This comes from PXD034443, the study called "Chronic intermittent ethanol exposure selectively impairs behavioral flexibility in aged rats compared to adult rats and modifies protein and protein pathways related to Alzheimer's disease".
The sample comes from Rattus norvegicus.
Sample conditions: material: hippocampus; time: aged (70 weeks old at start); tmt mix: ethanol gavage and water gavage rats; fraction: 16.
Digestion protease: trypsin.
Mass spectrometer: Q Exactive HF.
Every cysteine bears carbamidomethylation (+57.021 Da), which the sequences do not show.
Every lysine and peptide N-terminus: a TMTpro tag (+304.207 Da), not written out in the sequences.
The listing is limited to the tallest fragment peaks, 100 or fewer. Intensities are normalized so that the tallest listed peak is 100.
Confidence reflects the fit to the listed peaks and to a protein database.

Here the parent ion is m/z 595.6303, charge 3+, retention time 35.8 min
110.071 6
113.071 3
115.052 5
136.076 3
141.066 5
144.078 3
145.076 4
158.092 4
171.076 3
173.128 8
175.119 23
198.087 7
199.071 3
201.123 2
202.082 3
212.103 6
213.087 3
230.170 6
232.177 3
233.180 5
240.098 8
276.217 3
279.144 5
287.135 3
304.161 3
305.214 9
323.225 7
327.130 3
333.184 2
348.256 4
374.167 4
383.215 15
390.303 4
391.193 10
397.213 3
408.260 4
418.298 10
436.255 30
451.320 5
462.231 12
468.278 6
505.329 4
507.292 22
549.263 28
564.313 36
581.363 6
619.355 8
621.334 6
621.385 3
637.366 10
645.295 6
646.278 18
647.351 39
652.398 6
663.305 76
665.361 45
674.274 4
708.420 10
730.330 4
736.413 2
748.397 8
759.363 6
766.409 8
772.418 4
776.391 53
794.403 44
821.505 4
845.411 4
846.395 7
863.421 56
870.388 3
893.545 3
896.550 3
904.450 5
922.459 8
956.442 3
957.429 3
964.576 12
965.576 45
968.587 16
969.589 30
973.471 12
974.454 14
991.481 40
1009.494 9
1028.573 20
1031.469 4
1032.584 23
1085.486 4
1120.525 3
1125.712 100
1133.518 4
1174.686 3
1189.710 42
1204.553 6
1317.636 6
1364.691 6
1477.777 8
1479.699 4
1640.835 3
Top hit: MAGTEQSLNSASER
Match confidence: secure
Elemental formula: C65[13C]7H122N20[15N]2O28S; Calculated mass: 1783.8695 Da; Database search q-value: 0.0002; Protein: Laminin subunit beta-2 (Lamb2, P15800); Measured neutral mass: 1783.869 Da; Order not shown by the fragments: none
What each peak is: 175.119 y1, 304.161 y2, 391.193 y3, 462.231 y4, 549.263 y5, 663.305 y6, 776.391 y7, 863.421 y8, 991.481 y9, 1120.525 y10, 436.255 b1, 507.292 b2, 564.313 b3, 665.361 b4, 794.403 b5, 922.459 b6, 1009.494 b7, 158.092 y1-NH3, 287.135 y2-NH3, 374.167 y3-NH3, 645.295 y6-H2O, 646.278 y6-NH3, 759.363 y7-NH3, 845.411 y8-H2O, 846.395 y8-NH3, 973.471 y9-H2O, 974.454 y9-NH3, 1204.553 y11-NH3, 647.351 b4-H2O, 904.450 b6-H2O, 408.260 a1, 637.366 a4, 766.409 a5, 173.128 int SL-CO, 201.123 int SL, 202.082 int NS, 305.214 intact tag